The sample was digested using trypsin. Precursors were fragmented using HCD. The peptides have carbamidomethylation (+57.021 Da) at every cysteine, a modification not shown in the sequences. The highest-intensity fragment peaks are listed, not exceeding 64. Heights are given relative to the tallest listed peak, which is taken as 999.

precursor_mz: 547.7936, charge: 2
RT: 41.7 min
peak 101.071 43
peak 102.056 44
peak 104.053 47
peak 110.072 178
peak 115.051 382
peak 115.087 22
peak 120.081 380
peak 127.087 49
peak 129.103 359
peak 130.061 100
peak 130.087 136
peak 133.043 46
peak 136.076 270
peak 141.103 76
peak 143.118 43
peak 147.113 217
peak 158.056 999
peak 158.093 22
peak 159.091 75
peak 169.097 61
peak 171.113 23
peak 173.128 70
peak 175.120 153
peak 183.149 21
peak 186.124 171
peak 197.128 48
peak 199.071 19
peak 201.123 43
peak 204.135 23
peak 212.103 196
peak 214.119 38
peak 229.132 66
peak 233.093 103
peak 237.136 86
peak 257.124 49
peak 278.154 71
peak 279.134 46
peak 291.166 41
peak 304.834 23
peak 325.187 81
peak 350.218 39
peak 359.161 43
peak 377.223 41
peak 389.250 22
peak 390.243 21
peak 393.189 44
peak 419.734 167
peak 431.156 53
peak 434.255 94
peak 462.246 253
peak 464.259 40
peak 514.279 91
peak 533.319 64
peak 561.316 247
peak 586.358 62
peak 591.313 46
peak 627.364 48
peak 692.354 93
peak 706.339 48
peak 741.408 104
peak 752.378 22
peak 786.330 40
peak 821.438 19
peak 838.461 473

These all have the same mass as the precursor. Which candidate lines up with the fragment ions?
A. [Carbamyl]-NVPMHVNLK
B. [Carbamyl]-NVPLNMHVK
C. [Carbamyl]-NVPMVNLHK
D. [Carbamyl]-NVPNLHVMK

Pick D, [Carbamyl]-NVPNLHVMK. b and y ions matched to peaks: 6 for A, 7 for B, 6 for C and 10 for D.

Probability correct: 0.99
Marked peaks: 104.053 [imm M], 110.072 [imm H], 129.103 [y1-H2O], 130.061 [a1], 130.087 [y1-NH3], 147.113 [y1], 158.056 [b1], 229.132 [a2], 257.124 [b2], 278.154 [y2], 325.187 [int(PNL)], 350.218 [int(LHV)], 377.223 [y3], 419.734 [y7++], 462.246 [int(PNLH)], 464.259 [int(NLHV)], 514.279 [y4], 561.316 [int(PNLHV)], 627.364 [y5], 692.354 [int(PNLHVM)], 741.408 [y6], 821.438 [y7-NH3], 838.461 [y7]